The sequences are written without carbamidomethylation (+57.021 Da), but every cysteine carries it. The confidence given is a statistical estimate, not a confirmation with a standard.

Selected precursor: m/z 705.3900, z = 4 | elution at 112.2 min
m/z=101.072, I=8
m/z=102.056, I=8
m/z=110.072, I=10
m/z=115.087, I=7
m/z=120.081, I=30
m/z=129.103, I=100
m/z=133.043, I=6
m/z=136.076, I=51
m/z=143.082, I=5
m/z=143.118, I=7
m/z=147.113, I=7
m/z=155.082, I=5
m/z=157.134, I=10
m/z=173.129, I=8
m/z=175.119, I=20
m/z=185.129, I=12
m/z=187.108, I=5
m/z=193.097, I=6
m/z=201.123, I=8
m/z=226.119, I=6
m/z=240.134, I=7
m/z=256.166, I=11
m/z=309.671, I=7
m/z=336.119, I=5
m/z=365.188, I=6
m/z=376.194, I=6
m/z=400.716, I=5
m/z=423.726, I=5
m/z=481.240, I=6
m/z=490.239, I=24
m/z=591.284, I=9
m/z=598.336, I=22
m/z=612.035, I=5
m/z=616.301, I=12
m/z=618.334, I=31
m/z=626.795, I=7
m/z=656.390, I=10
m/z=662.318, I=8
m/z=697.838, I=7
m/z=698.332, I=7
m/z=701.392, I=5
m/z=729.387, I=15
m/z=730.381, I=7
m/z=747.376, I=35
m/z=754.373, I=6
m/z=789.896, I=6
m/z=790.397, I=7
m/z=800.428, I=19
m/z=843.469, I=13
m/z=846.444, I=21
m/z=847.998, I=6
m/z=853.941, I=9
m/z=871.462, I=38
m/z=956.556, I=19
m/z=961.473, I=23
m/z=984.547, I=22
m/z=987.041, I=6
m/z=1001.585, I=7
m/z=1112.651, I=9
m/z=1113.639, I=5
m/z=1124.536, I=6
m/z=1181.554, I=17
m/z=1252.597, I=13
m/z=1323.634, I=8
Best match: ERSGVSLAALKKALAAAGYDVEKNNSR
Conf.: 90%
Formula: C120H204N38O40
Calculated monoisotopic mass: 2817.5097 Da
Backbone bonds with an ion: 20 of 26
Explained peaks:
136.076  immonium Y
871.462  b9
747.376  y6
618.334  y5
490.239  y4
961.473  y8
984.547  b10
846.444  y7
175.119  y1
956.556  a10
800.428  b8
1181.554  y10
729.387  b7
1252.597  y11
843.469  a9
185.129  internal LA
616.301  b6
256.166  internal LAA
157.134  internal LA-CO
656.390  b13 2+
853.941  y16 2+
1112.651  b11
591.284  y10 2+
173.129  internal SL-CO
1323.634  y12
201.123  internal SL
662.318  y12 2+
102.056  a1
309.671  y5 2+
626.795  y11 2+
790.397  y15 2+ isotope
115.087  internal AA-CO
697.838  y13 2+
365.188  y6-H2O 2+
754.373  y14 2+
789.896  y15 2+
847.998  b18 2+
1124.536  y9
376.194  y3
987.041  b20 2+
481.240  y8 2+
701.392  a7
143.082  internal AA
423.726  y7 2+
187.108  internal VS
336.119  internal GYD
400.716  b8 2+

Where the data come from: Taxon: Homo sapiens. The sample: material: peripheral blood mononuclear cells; treatment: inflammatory stimulation; extract: nuclear proteins; method: Q Exactive LC-MS/MS. The proteins were cleaved with trypsin. The fragmentation method was HCD.